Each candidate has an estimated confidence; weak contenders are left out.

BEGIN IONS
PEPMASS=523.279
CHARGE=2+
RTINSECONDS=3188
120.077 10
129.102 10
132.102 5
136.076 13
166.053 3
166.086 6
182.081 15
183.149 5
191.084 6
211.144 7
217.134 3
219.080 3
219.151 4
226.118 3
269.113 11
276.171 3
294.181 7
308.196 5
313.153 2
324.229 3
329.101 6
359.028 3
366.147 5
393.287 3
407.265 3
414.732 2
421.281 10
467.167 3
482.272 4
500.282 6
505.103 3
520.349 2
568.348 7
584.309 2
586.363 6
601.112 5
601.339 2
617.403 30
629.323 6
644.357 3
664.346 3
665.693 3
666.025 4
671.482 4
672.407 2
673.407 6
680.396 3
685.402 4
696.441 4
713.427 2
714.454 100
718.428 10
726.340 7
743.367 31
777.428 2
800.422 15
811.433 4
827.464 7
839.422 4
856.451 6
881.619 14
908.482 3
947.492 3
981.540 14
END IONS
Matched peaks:
182.08 y(1)
269.11 y(2)
680.40 y(6)
827.46 y(7)
219.08 b(2)
366.15 b(3)
664.35 b(6)
777.43 b(7)
191.08 a(2)
136.08 imm Y
Sequence: M(+15.99)AFKLGLSY 90%
Chemical formula: C49H76N10O13S
Monoisotopic mass: 1044.5314 Da
Bond coverage: 5 of 8
Protein's organism: Homo sapiens
Neutral mass: 1044.543 Da
Stretches of unproven order: M1-A2, K4-G6

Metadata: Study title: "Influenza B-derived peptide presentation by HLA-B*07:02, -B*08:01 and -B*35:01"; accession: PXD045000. The biological material was derived from Homo sapiens. Conditions of this sample: strain: C1R.B*35:01; material: B-lymphoblastoid cells; genotype: transfected with HLA-B*35:01; treatment: uninfected; extract: HLA class I peptides immunopurified with W6/32 antibody; fraction: pool 9. Protease: none. The instrument was Q Exactive.